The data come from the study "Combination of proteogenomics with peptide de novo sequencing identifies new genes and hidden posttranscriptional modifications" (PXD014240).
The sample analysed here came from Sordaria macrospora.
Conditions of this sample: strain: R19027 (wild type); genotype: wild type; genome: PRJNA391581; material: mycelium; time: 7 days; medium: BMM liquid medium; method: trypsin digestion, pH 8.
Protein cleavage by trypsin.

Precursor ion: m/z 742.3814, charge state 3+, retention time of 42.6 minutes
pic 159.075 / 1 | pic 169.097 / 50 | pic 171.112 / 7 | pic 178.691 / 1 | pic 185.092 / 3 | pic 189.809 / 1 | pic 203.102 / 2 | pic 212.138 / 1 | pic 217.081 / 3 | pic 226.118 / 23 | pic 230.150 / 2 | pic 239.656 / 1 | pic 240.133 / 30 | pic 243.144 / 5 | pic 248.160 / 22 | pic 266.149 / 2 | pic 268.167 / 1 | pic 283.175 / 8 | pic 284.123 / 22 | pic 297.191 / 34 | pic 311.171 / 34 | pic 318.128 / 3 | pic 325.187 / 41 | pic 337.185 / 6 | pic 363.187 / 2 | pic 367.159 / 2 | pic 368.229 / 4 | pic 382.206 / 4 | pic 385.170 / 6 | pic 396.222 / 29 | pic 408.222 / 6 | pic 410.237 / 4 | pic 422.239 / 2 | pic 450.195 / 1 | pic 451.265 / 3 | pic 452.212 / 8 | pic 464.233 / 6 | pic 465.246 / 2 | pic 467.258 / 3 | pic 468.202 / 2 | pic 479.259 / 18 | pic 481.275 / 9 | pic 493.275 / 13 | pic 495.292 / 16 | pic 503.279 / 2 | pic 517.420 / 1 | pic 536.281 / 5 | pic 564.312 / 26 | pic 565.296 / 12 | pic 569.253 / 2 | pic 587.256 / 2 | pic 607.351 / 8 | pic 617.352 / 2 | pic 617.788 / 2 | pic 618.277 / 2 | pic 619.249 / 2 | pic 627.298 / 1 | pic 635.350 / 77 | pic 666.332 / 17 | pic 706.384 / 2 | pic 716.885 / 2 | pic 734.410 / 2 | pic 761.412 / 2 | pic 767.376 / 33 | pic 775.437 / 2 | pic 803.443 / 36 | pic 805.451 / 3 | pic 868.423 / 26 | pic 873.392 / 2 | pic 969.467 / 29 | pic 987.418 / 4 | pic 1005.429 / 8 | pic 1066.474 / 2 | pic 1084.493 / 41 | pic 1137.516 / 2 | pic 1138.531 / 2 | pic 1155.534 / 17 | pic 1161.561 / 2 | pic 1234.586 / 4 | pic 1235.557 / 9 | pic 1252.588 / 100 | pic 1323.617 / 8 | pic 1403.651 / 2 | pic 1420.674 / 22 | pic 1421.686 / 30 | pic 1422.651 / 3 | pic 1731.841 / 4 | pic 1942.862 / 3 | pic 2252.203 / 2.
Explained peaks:
y(12): 1252.59
int. PA: 169.10
y(10): 1084.49
int. VPAG: 325.19
int. PAAA: 311.17
y(7): 767.38
y(14)+i: 1421.69
int. PAA: 240.13
y(9): 969.47
b(5): 396.22
y(8): 868.42
int. PAG: 226.12
y(2): 248.16
y(14): 1420.67
int. PAD: 284.12
int. PAAAPA: 479.26
y(6): 666.33
y(11): 1155.53
b(6): 495.29
int. PAGVPA: 493.28
y(12)-NH3: 1235.56
y(13): 1323.62
int. PAPAD: 452.21
b(2): 171.11
int. PADT: 385.17
y(4): 464.23
int. APAP: 337.19
int. PAAAP: 408.22
y(12)-H2O: 1234.59
a(5): 368.23
b(10): 805.45
int. DT: 217.08
int. DTT: 318.13
int. TT-H2O: 185.09
int. PAP: 266.15
y(3): 363.19
b(9): 734.41
y(14)-NH3: 1403.65
y(2)-H2O: 230.15
y(10)-H2O: 1066.47
y(11)-H2O: 1137.52
y(12)-H2O^2: 617.79
y(12)-NH3^2: 618.28
int. PAGVP: 422.24
int. TT: 203.10
b(3): 268.17
First choice: AVPAGVPAAAPAPADTTTTTTDTK
Match confidence: high, 99%
Modifications: none; Chemical formula: C95H157N25O36; Calculated mass: 2224.1223 Da; Share of listed intensity explained: 71%; Bonds covered: 17 of 23; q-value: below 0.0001; Source protein: FAD/NAD(P)-binding domain-containing protein (SMACR_08620, A0A8S8ZHC3); Observed mass: 2224.122 Da